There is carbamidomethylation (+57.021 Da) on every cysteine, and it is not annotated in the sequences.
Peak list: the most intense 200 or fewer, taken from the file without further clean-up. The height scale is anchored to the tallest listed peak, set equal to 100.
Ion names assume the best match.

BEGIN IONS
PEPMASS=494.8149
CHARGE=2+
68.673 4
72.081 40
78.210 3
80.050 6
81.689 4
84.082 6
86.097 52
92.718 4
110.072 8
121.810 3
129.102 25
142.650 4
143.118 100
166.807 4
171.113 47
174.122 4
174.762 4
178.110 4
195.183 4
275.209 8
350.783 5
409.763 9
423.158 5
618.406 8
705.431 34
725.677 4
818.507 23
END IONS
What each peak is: 72.081 is Imm-V, 84.082 is Imm-K-NH3, 86.097 is Imm-L/I, 129.102 is y1-H2O, 143.118 is a2, 171.113 is b2, 275.209 is y2, 409.763 is y7 2+, 618.406 is y5, 705.431 is y6, 818.507 is y7
Proposed peptide: AVLSVMIKK, 0.98
Calculated mass: 987.6151 Da
Mass error: +0.2 ppm
Intensity explained: 83%
Cleavages seen: 4 of 8
Protein's organism: Nitrososphaera viennensis
Observed mass: 987.615 Da

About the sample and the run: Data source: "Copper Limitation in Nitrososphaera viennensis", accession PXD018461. This sample is of Nitrososphaera viennensis EN76 origin. Experimental condition: strain: EN76; material: cells; treatment: copper limitation (TETA chelator); time: 13 days; extract: TRIzol protein extract. Proteolysis was carried out with trypsin. The spectra were recorded on Q Exactive Plus. These are deconvoluted peaks, so an ion of higher charge, the precursor included, can appear at its 1+ m/z.